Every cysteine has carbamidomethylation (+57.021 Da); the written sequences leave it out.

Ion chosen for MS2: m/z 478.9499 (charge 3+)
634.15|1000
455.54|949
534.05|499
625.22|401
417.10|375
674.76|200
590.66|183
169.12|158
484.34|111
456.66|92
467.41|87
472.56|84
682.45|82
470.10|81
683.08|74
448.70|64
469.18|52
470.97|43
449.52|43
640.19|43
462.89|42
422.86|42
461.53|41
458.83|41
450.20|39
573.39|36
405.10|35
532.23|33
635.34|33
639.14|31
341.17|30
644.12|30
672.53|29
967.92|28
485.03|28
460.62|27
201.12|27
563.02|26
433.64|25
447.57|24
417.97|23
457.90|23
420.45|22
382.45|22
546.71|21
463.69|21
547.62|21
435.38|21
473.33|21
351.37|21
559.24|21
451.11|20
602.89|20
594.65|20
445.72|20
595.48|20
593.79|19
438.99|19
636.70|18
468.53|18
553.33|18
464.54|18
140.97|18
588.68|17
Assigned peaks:
y5 573.39
y6 +V 672.53
y9++ +ASH 484.34
y10++ +V 534.05
y11++ +L 590.66
y12++ +S 634.15
y13++ +P 682.45
y13+++ 455.54
b2 +AP 169.12
b8++ 382.45
y12-H2O+++ 417.10
y12-H2O++ or y12-NH3++ 625.22
Best match: APSLVASHVEALLK
Confidence: 99%
Mods: none
Formula: C65H111N17O19
Mass error: +2.5 ppm
Explained intensity: 67%
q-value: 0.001
Protein's organism: Rhizobium johnstonii

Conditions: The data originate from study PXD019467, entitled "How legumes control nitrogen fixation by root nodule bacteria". Sample source (organism): Rhizobium johnstonii 3841. The study compares the proteome of Rhizobium leguminosarum bv. viciae 3841 bacteroids isolated from pea root nodules with free-living cells, to support building a core metabolic model of bacteroid metabolism. Unlabelled bacteroids were mixed with 15N-labelled free-living cells in equal protein amounts (three replicates), separated by SDS-PAGE into gel slices, and each slice was analysed by LC-MS/MS. The sample: strain: 3841; material: bacterial cells (nodule bacteroids mixed with free-living cells); mix: unlabelled pea nodule bacteroids vs 15N-labelled free-living cells (AMS with succinate). Digestion protease: trypsin. Spectra were recorded on LTQ Orbitrap using CID fragmentation. Low-resolution MS/MS; allow 0.5 m/z on fragment masses.